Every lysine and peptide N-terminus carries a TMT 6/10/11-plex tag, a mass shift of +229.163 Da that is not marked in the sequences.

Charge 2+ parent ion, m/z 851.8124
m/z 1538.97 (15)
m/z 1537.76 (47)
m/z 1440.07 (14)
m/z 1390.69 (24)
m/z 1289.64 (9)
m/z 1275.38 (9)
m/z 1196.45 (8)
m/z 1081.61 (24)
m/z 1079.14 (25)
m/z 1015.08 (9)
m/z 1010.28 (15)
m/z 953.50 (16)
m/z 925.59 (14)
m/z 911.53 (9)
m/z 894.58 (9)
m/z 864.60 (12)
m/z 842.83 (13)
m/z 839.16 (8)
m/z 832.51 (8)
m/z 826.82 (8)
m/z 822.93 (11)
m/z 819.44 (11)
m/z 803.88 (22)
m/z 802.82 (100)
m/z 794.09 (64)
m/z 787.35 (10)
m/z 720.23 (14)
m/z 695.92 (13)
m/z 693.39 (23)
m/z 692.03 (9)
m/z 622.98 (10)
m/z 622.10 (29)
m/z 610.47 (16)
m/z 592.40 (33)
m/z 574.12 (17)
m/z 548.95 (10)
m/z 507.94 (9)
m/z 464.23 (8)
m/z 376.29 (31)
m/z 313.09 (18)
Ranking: {"NYDAGNES(+79.97)DDFM(+15.99)": 0.99}
Molecular formula: C64[13C]4H97N15[15N]O31PS
Calculated mass: 1701.6069 Da
Precursor neutral mass: 1701.610 Da
Termini: one end was not made by the enzyme
Assigned peaks:
m/z 1538.97 (15) <?>
m/z 1537.76 (47) <b11+>
m/z 1440.07 (14) <?>
m/z 1390.69 (24) <b10+>
m/z 1289.64 (9) <?>
m/z 1275.38 (9) <?>
m/z 1196.45 (8) <y10+>
m/z 1081.61 (24) <y9+>
m/z 1079.14 (25) <?>
m/z 1015.08 (9) <?>
m/z 1010.28 (15) <y8+>
m/z 953.50 (16) <y7+>
m/z 925.59 (14) <?>
m/z 911.53 (9) <?>
m/z 894.58 (9) <?>
m/z 864.60 (12) <b6+>
m/z 842.83 (13) <parent-H2O++>
m/z 839.16 (8) <y6+>
m/z 832.51 (8) <?>
m/z 826.82 (8) <?>
m/z 822.93 (11) <?>
m/z 819.44 (11) <?>
m/z 803.88 (22) <?>
m/z 802.82 (100) <parent-H3PO4++>
m/z 794.09 (64) <?>
m/z 787.35 (10) <?>
m/z 720.23 (14) <?>
m/z 695.92 (13) <?>
m/z 693.39 (23) <b4+>
m/z 692.03 (9) <?>
m/z 622.98 (10) <?>
m/z 622.10 (29) <?>
m/z 610.47 (16) <?>
m/z 592.40 (33) <?>
m/z 574.12 (17) <?>
m/z 548.95 (10) <?>
m/z 507.94 (9) <?>
m/z 464.23 (8) <?>
m/z 376.29 (31) <?>
m/z 313.09 (18) <y2+>

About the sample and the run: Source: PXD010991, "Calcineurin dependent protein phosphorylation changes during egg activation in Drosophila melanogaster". Sample organism: Drosophila melanogaster. The sample: material: mature oocytes and activated unfertilized eggs (mixed in TMT set); extract: global proteome (high-pH reversed-phase fractions combined); mixed conditions: control and calcineurin-perturbed germline, oocyte and activated egg. The peptides come from proteins digested with trypsin. The experiment used Orbitrap Fusion as its mass spectrometer. Fragment m/z values are accurate only to about 0.5.